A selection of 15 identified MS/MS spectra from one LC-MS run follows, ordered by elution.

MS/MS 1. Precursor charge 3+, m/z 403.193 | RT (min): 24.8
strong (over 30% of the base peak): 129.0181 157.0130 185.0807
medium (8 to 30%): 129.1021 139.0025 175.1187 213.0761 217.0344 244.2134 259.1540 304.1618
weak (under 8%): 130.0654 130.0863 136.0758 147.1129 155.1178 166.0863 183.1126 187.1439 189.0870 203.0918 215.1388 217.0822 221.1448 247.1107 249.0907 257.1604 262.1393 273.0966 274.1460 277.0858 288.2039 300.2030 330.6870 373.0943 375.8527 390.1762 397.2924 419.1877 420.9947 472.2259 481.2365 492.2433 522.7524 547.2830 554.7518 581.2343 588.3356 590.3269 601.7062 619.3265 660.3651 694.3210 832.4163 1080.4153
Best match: VM(+15.99)EGDLKDER [90%]
Explained intensity: 14%
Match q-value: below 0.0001
Neutral mass: 1206.557 Da
Labelled peaks:
y1: 175.1187
y2: 304.1618
y3: 419.1877
y4: 547.2830
y4^2+: 274.1460
y5: 660.3651
y5^2+: 330.6870
y7: 832.4163
y8^2+: 481.2365
y9^2+: 554.7518
b2: 247.1107
y8-H2O^2+: 472.2259
y9-CH4SO^2+: 522.7524
b2-CH4SO: 183.1126

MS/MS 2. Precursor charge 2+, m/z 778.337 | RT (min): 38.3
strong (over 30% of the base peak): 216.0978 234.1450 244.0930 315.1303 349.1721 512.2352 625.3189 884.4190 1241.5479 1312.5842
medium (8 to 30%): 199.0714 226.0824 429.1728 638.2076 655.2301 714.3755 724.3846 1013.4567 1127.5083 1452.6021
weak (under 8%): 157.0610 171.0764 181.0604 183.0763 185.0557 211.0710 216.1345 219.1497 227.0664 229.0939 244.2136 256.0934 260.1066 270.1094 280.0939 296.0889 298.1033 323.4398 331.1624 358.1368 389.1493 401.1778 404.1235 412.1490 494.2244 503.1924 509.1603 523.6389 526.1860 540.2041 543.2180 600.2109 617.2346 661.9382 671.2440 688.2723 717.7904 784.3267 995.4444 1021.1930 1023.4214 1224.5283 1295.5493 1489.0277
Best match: NEANNEC(+57.02)VIYDSK [99%]
Explained intensity: 79%
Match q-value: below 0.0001
Neutral mass: 1554.659 Da
Labelled peaks:
y2: 234.1450
y3: 349.1721
y4: 512.2352
y5: 625.3189
y6: 724.3846
y7: 884.4190
y8: 1013.4567
y9: 1127.5083
y10: 1241.5479
y11: 1312.5842
b2: 244.0930
b3: 315.1303
b4: 429.1728
b5: 543.2180
y2-H2O: 216.1345
y3-H2O: 331.1624
y4-H2O: 494.2244
y8-H2O: 995.4444
y10-NH3: 1224.5283
y11-NH3: 1295.5493
b2-H2O: 226.0824
b2-NH3: 227.0664
b3-NH3: 298.1033
b4-NH3: 412.1490
b5-NH3: 526.1860
b6-NH3: 655.2301
a2: 216.0978
a4: 401.1778
int NN: 229.0939
int C(+57.02)V: 260.1066
int NNE: 358.1368
int EC(+57.02)V: 389.1493
int NEC(+57.02): 404.1235
int NEC(+57.02)V: 503.1924

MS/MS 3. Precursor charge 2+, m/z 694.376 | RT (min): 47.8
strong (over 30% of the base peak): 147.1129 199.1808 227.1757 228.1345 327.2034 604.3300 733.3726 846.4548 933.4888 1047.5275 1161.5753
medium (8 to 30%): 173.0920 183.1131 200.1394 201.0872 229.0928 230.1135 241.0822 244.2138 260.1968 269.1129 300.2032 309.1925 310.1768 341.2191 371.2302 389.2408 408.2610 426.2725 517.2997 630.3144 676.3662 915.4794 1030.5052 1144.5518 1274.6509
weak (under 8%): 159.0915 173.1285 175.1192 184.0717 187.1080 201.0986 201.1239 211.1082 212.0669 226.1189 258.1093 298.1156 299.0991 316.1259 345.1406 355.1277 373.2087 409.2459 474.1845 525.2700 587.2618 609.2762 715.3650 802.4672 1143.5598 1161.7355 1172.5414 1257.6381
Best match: ILNNSLESQEIK [99%]
Explained intensity: 74%
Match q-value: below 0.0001
Neutral mass: 1386.737 Da
Labelled peaks:
y1: 147.1129
y2: 260.1968
y3: 389.2408
y4: 517.2997
y5: 604.3300
y6: 733.3726
y7: 846.4548
y8: 933.4888
y9: 1047.5275
y10: 1161.5753
y11: 1274.6509
b2: 227.1757
b3: 341.2191
y3-H2O: 371.2302
y6-H2O: 715.3650
y8-H2O: 915.4794
y9-NH3: 1030.5052
y10-H2O: 1143.5598
y10-NH3: 1144.5518
y11-NH3: 1257.6381
b5-NH3: 525.2700
a2: 199.1808
int SL-CO: 173.1285
int SL-H2O: 183.1131
int LN-CO: 200.1394
int NN-CO: 201.0986
int SL: 201.1239
int LN: 228.1345
int NN: 229.0928
int QE-CO: 230.1135
int QE: 258.1093
int NNS-H2O: 298.1156
int NNS: 316.1259
int ESQ: 345.1406
int ESQE: 474.1845

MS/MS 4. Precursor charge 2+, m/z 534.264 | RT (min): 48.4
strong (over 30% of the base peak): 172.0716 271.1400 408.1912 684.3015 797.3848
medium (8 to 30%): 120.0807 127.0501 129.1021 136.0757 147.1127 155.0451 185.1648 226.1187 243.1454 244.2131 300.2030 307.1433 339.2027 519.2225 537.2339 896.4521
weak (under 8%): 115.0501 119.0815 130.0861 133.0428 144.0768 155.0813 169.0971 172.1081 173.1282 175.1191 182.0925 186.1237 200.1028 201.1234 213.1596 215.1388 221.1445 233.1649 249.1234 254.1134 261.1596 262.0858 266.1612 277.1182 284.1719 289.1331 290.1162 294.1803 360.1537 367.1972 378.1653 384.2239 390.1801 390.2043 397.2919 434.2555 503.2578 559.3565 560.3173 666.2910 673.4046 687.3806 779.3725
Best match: GNVLFETC(+57.02)K [99%]
Explained intensity: 77%
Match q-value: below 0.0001
Neutral mass: 1066.513 Da
Labelled peaks:
y1: 147.1127
y2: 307.1433
y3: 408.1912
y4: 537.2339
y5: 684.3015
y6: 797.3848
y7: 896.4521
b2: 172.0716
b3: 271.1400
b4: 384.2239
y1-H2O: 129.1021
y1-NH3: 130.0861
y2-H2O: 289.1331
y2-NH3: 290.1162
y3-H2O: 390.1801
y4-H2O: 519.2225
y5-H2O: 666.2910
y6-H2O: 779.3725
b2-NH3: 155.0451
b3-NH3: 254.1134
b4-NH3: 367.1972
a2: 144.0768
a3: 243.1454
int VL-CO: 185.1648
int VL: 213.1596
int LF-CO: 233.1649
int FE-CO: 249.1234
int LF: 261.1596
int TC(+57.02): 262.0858
int FE: 277.1182
int FET-H2O: 360.1537
int FET: 378.1653
int LFE: 390.2043
imm. F: 120.0807
imm. C(cam): 133.0428

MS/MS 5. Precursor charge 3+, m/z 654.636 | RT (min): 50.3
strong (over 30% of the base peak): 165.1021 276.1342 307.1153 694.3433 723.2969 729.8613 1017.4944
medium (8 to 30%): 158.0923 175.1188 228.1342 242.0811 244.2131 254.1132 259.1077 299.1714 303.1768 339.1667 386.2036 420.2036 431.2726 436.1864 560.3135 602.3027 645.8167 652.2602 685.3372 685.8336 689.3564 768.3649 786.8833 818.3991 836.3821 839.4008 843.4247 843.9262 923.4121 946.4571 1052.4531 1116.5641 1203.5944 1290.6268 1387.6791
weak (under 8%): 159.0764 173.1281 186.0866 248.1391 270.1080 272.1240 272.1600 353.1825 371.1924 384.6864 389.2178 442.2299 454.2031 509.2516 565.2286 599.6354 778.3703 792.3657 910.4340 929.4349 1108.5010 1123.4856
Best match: TGLNPGNNAAESLASEC(+57.02)EK [99%]
Explained intensity: 19%
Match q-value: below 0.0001
Neutral mass: 1960.886 Da
Labelled peaks:
y3: 436.1864
y4: 565.2286
y5: 652.2602
y6: 723.2969
y7: 836.3821
y8: 923.4121
y9: 1052.4531
y10: 1123.4856
b2: 159.0764
b3: 272.1600
b4: 386.2036
b8: 768.3649
b9: 839.4008
b10: 910.4340
b12-H2O: 1108.5010
Further peaks fit a co-eluting peptide: FQINAPSSVAQEEEKQR, 3+, precursor 654.33. Ions: y1 175.1188, b2 276.1342, y2 303.1768, b3 389.2178, y3 431.2726, y4 560.3135, y5 689.3564, y6 818.3991, y7 946.4571, y8 1017.4944, y9 1116.5641, y10 1203.5944, y11 1290.6268, y12 1387.6791

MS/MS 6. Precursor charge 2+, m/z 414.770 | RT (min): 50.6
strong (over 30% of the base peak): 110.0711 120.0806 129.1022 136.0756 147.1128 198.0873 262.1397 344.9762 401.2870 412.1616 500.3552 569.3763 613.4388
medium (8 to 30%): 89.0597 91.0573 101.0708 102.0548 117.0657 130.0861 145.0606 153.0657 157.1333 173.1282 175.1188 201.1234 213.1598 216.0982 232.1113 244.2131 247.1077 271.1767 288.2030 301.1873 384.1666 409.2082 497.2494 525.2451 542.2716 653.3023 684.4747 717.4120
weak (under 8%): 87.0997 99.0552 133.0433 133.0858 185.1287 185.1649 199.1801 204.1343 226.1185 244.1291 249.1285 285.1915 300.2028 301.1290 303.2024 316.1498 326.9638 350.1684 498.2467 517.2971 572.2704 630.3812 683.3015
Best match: GSAIVIIR [99%]
Explained intensity: 25%
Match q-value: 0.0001
Neutral mass: 827.525 Da
Labelled peaks:
y1: 175.1188
y2: 288.2030
y3: 401.2870
y4: 500.3552
y5: 613.4388
y6: 684.4747
b2: 145.0606
b3: 216.0982
y2-NH3: 271.1767
b3-H2O: 198.0873
a2: 117.0657
Further peaks fit a co-eluting peptide: ISIDVVGK, 2+, precursor 415.75. Ions: y1 147.1128, b2 201.1234, y2 204.1343, y3 303.2024, y5 517.2971, y6 630.3812, y7 717.4120

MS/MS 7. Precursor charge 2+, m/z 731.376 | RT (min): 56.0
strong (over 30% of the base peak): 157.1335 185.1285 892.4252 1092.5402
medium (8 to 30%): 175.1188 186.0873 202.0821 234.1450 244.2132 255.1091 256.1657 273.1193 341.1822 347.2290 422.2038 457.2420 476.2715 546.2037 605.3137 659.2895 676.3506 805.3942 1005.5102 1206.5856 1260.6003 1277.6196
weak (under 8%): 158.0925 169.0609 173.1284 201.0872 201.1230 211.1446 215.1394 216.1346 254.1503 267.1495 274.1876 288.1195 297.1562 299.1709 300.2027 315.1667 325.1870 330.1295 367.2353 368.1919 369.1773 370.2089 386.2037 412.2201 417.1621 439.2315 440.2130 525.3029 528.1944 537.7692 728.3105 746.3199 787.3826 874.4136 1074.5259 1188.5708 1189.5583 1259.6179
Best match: ALANSISEAEEISK [99%]
Explained intensity: 82%
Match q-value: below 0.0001
Neutral mass: 1460.737 Da
Labelled peaks:
y2: 234.1450
y3: 347.2290
y4: 476.2715
y5: 605.3137
y6: 676.3506
y7: 805.3942
y8: 892.4252
y9: 1005.5102
y10: 1092.5402
y11: 1206.5856
y12: 1277.6196
b2: 185.1285
b3: 256.1657
b4: 370.2089
b5: 457.2420
y2-H2O: 216.1346
y7-H2O: 787.3826
y8-H2O: 874.4136
y10-H2O: 1074.5259
y10-H2O^2+: 537.7692
y11-H2O: 1188.5708
y11-NH3: 1189.5583
y12-H2O: 1259.6179
y12-NH3: 1260.6003
b5-H2O: 439.2315
b5-NH3: 440.2130
a2: 157.1335
int AN-CO: 158.0925
int SI-CO: 173.1284
int AN: 186.0873
int EA: 201.0872
int SI: 201.1230
int NS: 202.0821
int ANS-H2O: 255.1091
int ANS: 273.1193
int SEA: 288.1195
int NSI-H2O: 297.1562
int LAN: 299.1709
int NSI: 315.1667
int EAE: 330.1295
int LANS: 386.2037
int SEAE: 417.1621

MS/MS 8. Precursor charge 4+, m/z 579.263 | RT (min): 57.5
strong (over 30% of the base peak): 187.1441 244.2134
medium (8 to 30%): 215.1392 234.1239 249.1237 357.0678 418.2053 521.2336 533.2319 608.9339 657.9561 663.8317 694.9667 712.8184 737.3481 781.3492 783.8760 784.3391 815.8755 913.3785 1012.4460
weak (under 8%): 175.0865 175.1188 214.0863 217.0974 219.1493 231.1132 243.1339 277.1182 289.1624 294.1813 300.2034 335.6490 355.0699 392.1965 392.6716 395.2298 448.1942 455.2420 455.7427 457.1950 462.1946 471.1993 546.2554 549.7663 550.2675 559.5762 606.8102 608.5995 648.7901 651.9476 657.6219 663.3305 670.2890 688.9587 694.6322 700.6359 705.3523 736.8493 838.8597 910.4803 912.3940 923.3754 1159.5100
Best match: TLEFFDHGAHFVENHDENR [99%]
Explained intensity: 57%
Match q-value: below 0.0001
Neutral mass: 2313.023 Da
Labelled peaks:
y1: 175.1188
y2: 289.1624
y3: 418.2053
y4: 533.2319
y5: 670.2890
y5^2+: 335.6490
y6: 784.3391
y6^2+: 392.6716
y7: 913.3785
y7^2+: 457.1950
y8: 1012.4460
y9: 1159.5100
y10^2+: 648.7901
y12^2+: 712.8184
y13^2+: 781.3492
y13^3+: 521.2336
y14^2+: 838.8597
y14^3+: 559.5762
y15^2+: 912.3940
y15^3+: 608.5995
y16^3+: 657.6219
y17^3+: 700.6359
b2: 215.1392
a2: 187.1441
int LE: 243.1339
int EF-CO: 249.1237
int EF: 277.1182
int AHFV: 455.2420
y15^3+ M+1: 608.9339
y16^3+ M+1: 657.9561

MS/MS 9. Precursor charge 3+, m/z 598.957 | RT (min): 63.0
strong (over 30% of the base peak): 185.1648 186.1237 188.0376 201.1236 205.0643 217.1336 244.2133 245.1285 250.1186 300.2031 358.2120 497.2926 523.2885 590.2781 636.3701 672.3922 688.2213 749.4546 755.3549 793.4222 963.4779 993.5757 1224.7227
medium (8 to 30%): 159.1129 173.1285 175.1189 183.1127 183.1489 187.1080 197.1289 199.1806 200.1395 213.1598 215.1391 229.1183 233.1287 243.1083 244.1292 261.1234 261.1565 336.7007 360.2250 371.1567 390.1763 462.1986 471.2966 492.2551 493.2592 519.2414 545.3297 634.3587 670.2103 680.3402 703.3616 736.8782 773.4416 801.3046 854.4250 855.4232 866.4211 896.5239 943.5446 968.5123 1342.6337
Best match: NYPGSEIAPYIAGGEEK [90%]
Explained intensity: 11%
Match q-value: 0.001
Neutral mass: 1793.849 Da
Labelled peaks:
y5: 519.2414
y6: 590.2781
y7: 703.3616
y8: 866.4211
y9: 963.4779
a2: 250.1186
Further peaks fit a co-eluting peptide: VSSIGKPLAGLTPTVIDK, 3+, precursor 599.36. Ions: b2 187.1080, y6 672.3922, y7 773.4416, y9 943.5446, y12 1224.7227

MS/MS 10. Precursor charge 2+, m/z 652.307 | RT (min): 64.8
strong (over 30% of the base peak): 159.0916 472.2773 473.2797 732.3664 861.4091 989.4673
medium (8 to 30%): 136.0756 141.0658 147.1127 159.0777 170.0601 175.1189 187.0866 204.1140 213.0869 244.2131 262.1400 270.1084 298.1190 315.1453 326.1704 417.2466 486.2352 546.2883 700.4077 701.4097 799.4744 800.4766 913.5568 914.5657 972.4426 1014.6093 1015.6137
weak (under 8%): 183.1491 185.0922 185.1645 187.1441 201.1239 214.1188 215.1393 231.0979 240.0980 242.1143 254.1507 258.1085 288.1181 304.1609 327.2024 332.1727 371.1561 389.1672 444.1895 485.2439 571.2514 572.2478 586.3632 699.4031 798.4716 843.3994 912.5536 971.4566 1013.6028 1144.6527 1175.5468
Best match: GAWQEWEIER [99%]
Explained intensity: 45%
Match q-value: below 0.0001
Neutral mass: 1302.599 Da
Labelled peaks:
y1: 175.1189
y2: 304.1609
y3: 417.2466
y4: 546.2883
y5: 732.3664
y6: 861.4091
y7: 989.4673
y8: 1175.5468
b3: 315.1453
b5: 572.2478
y6-H2O: 843.3994
y7-H2O: 971.4566
y7-NH3: 972.4426
y7-H2O^2+: 486.2352
int QE-H2O: 240.0980
int QE: 258.1085
int WQE: 444.1895
imm. W: 159.0916

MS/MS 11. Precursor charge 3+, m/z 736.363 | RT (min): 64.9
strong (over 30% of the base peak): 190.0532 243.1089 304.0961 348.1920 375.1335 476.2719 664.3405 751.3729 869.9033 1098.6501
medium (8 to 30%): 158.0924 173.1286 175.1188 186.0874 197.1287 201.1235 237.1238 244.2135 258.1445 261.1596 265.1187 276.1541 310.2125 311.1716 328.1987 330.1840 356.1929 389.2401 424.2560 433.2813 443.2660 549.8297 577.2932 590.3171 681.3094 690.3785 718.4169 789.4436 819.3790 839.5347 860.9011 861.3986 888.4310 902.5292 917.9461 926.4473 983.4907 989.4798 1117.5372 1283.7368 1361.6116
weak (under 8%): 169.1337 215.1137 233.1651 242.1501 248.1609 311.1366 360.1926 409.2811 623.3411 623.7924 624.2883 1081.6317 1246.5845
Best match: GGQLLTYLDEQTHSPYQTR [99%]
Explained intensity: 34%
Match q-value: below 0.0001
Neutral mass: 2206.067 Da
Labelled peaks:
y1: 175.1188
y5: 664.3405
y6: 751.3729
y7: 888.4310
y8: 989.4798
y9: 1117.5372
y10: 1246.5845
y10^2+: 623.7924
y11: 1361.6116
y11^2+: 681.3094
y13^2+: 819.3790
y14^2+: 869.9033
y15^2+: 926.4473
b3: 243.1089
b4: 356.1929
y1-NH3: 158.0924
y14-H2O^2+: 860.9011
y14-NH3^2+: 861.3986
a3: 215.1137
a4: 328.1987
y10^2+ M+1: 624.2883

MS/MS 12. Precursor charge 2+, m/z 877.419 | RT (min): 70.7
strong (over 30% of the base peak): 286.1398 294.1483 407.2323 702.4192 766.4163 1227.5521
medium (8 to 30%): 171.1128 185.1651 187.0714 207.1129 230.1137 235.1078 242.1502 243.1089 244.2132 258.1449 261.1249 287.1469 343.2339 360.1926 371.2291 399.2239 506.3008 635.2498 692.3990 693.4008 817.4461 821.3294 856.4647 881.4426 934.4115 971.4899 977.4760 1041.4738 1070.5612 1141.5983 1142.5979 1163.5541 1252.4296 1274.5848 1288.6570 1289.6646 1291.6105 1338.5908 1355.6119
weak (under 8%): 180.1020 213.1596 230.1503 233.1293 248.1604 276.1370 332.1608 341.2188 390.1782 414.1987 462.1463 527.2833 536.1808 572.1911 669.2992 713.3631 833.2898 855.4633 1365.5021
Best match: ADVIQWC(+57.02)DPYVIM(+15.99)K [99%]
Explained intensity: 68%
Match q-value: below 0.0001
Neutral mass: 1752.823 Da
Labelled peaks:
y2: 294.1483
y3: 407.2323
y4: 506.3008
y6: 766.4163
y7: 881.4426
y8: 1041.4738
y9: 1227.5521
y10: 1355.6119
b2: 187.0714
b3: 286.1398
b4: 399.2239
b5: 527.2833
b6: 713.3631
y2-CH4SO: 230.1503
y2-H2O: 276.1370
y3-CH4SO: 343.2339
y6-CH4SO: 702.4192
y7-CH4SO: 817.4461
y8-CH4SO: 977.4760
y9-CH4SO: 1163.5541
y10-CH4SO: 1291.6105
y10-NH3: 1338.5908
y10-H2O^2+: 669.2992
a3: 258.1449
a4: 371.2291
int VI-CO: 185.1651
int VI: 213.1596
int PY-CO: 233.1293
int IQ: 242.1502
int PY: 261.1249
int VIQ: 341.2188
int PYV: 360.1926
int WC(+57.02)D: 462.1463
int C(+57.02)DPY: 536.1808

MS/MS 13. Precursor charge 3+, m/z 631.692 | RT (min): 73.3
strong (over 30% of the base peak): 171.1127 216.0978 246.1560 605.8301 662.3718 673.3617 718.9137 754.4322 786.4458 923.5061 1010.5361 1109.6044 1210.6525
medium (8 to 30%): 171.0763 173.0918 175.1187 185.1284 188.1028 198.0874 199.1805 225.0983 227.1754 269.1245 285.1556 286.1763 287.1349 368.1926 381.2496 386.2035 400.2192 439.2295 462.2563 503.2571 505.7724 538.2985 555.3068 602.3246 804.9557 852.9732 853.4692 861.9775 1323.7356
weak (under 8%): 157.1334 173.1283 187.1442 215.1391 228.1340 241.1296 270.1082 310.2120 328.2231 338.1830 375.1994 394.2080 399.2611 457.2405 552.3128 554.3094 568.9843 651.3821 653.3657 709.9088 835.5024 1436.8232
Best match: GLNTALLTVSHIAVQEAR [99%]
Explained intensity: 94%
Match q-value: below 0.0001
Neutral mass: 1892.054 Da
Labelled peaks:
y1: 175.1187
y2: 246.1560
y3: 375.1994
y3^2+: 188.1028
y4: 503.2571
y5: 602.3246
y6: 673.3617
y7: 786.4458
y8: 923.5061
y8^2+: 462.2563
y9: 1010.5361
y9^2+: 505.7724
y10: 1109.6044
y10^2+: 555.3068
y11: 1210.6525
y11^2+: 605.8301
y12: 1323.7356
y12^2+: 662.3718
y13: 1436.8232
y13^2+: 718.9137
y14^2+: 754.4322
y15^2+: 804.9557
y16^2+: 861.9775
b2: 171.1127
b3: 285.1556
b4: 386.2035
b5: 457.2405
b11^2+: 554.3094
y12-H2O^2+: 653.3657
y13-H2O^2+: 709.9088
y16-H2O^2+: 852.9732
y16-NH3^2+: 853.4692
b4-H2O: 368.1926
b5-H2O: 439.2295
b6-H2O: 552.3128
int AL-CO: 157.1334
int TA: 173.0918
int AL: 185.1284
int LT-CO: 187.1442
int NT-H2O: 198.0874
int LL-CO: 199.1805
int LT: 215.1391
int NT: 216.0978
int SH: 225.0983
int LL: 227.1754
int LN: 228.1340
int NTA-H2O: 269.1245
int TAL: 286.1763
int NTA: 287.1349
int LLT-H2O: 310.2120
int LLT: 328.2231
int SHI: 338.1830
int TALL: 399.2611
int LNTA: 400.2192

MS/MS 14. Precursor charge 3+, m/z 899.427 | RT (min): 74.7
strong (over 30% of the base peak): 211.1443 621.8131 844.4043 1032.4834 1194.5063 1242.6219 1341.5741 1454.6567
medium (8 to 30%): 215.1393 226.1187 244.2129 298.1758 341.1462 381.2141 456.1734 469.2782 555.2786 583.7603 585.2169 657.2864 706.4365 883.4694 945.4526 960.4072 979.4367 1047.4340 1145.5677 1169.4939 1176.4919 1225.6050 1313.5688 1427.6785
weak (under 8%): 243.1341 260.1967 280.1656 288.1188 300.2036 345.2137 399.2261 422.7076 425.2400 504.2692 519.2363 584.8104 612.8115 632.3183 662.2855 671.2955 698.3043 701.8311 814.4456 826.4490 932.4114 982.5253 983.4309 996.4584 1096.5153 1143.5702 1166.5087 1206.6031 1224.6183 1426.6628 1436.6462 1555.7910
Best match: ATADTEYAHSFFIPLSTPNEDELK [90%]
Explained intensity: 75%
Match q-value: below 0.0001
Neutral mass: 2695.259 Da
Labelled peaks:
y2: 260.1967
y4: 504.2692
y7: 844.4043
y7^2+: 422.7076
y8: 945.4526
y9: 1032.4834
y10: 1145.5677
y11: 1242.6219
y11^2+: 621.8131
b9: 960.4072
b10: 1047.4340
b11: 1194.5063
b12: 1341.5741
b12^2+: 671.2955
b13: 1454.6567
y11-H2O: 1224.6183
y11-NH3: 1225.6050
y11-H2O^2+: 612.8115
b3-H2O: 226.1187
b4-H2O: 341.1462
b11-H2O: 1176.4919
b12-H2O^2+: 662.2855
b13-H2O: 1436.6462
a9: 932.4114
a11: 1166.5087
a13: 1426.6628
int IP: 211.1443
int EL-CO: 215.1393
int EL: 243.1341
int PLS-H2O: 280.1656
int TAD: 288.1188
int PLS: 298.1758
int PLST: 399.2261
int PNED: 456.1734
int HSFF: 519.2363
int PNEDE: 585.2169
a13 M+1: 1427.6785

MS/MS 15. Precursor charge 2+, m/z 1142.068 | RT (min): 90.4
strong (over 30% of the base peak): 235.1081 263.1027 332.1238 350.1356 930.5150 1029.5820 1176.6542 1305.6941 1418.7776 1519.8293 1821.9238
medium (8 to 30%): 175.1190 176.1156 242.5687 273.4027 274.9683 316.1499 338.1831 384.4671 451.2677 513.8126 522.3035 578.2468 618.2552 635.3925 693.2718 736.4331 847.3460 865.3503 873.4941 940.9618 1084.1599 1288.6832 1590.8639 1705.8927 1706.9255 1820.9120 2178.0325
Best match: DFSLDDATIEFVGHTIALYR [99%]
Explained intensity: 87%
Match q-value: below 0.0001
Neutral mass: 2282.121 Da
Labelled peaks:
y1: 175.1190
y2: 338.1831
y3: 451.2677
y4: 522.3035
y5: 635.3925
y6: 736.4331
y7: 873.4941
y8: 930.5150
y9: 1029.5820
y10: 1176.6542
y11: 1305.6941
y12: 1418.7776
y13: 1519.8293
y14: 1590.8639
y15: 1705.8927
y16: 1820.9120
b2: 263.1027
b3: 350.1356
b5: 578.2468
b6: 693.2718
b8: 865.3503
b3-H2O: 332.1238
b8-H2O: 847.3460
a2: 235.1081
int SLD: 316.1499
y16 M+1: 1821.9238

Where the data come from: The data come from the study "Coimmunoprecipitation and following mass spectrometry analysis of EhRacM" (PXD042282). Species sampled: Entamoeba histolytica HM-1:IMSS. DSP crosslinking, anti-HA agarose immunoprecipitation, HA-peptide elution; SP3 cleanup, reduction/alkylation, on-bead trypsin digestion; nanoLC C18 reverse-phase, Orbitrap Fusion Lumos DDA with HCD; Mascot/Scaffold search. Proteins were cut into peptides with trypsin. Recorded on Orbitrap Fusion Lumos.